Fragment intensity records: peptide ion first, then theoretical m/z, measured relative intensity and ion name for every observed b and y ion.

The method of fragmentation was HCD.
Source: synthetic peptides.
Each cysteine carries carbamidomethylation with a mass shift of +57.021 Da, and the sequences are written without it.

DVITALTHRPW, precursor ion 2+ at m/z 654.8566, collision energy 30
* 205.097:110 "y1"
* 215.103:919 "b2"
* 302.150:529 "y2"
* 328.187:360 "b3"
* 348.682:50 "y5(2+)"
* 405.224:120 "y6(2+)"
* 429.234:260 "b4"
* 440.743:220 "y7(2+)"
* 458.251:250 "y3"
* 491.267:699 "y8(2+)"
* 500.271:150 "b5"
* 504.285:70 "b9(2+)"
* 547.809:759 "y9(2+)"
* 552.812:30 "b10(2+)"
* 595.310:470 "y4"
* 597.343:90 "y10(2+)"
* 613.356:60 "b6"
* 696.358:829 "y5"
* 714.403:40 "b7"
* 809.442:649 "y6"
* 851.462:20 "b8"
* 880.479:579 "y7"
* 981.526:999 "y8"
* 1007.563:220 "b9"
* 1094.611:210 "y9"

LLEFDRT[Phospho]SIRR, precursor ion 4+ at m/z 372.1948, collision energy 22
* 175.119:40 "y1"
* 227.175:120 "b2"
* 266.172:60 "y4(2+)"
* 290.155:30 "y6(3+)"
* 377.520:60 "y8(3+)"
* 420.535:569 "y9(3+)"
* 434.729:60 "y6(2+)"
* 458.229:999 "y10(3+)"
* 565.777:140 "y8(2+)"
* 630.298:60 "y9(2+)"

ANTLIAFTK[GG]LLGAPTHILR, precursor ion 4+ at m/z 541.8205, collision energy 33
* 175.119:110 "y1"
* 186.087:450 "b2"
* 269.677:140 "y4(2+)"
* 287.135:270 "b3"
* 288.203:120 "y2"
* 320.200:30 "y5(2+)"
* 368.727:929 "y6(2+)"
* 400.219:110 "b4"
* 401.287:150 "y3"
* 404.245:190 "y7(2+)"
* 432.756:589 "y8(2+)"
* 444.942:90 "y11(3+)"
* 478.624:140 "y12(3+)"
* 489.298:519 "y9(2+)"
* 513.303:90 "b5"
* 527.647:150 "y13(3+)"
* 538.346:240 "y4"
* 545.840:250 "y10(2+)"
* 551.326:120 "y14(3+)"
* 589.021:90 "y15(3+)"
* 626.716:20 "y16(3+)"
* 639.394:170 "y5"
* 660.398:30 "y17(3+)"
* 666.909:200 "y11(2+)"
* 698.413:60 "y18(3+)"
* 717.433:370 "y12(2+)"
* 736.446:999 "y6"
* 790.967:250 "y13(2+)"
* 807.484:120 "y7"
* 826.486:370 "y14(2+)"
* 864.505:869 "y8"
* 883.028:110 "y15(2+)"
* 977.589:370 "y9"
* 1090.673:190 "y10"
* 1332.811:30 "y11"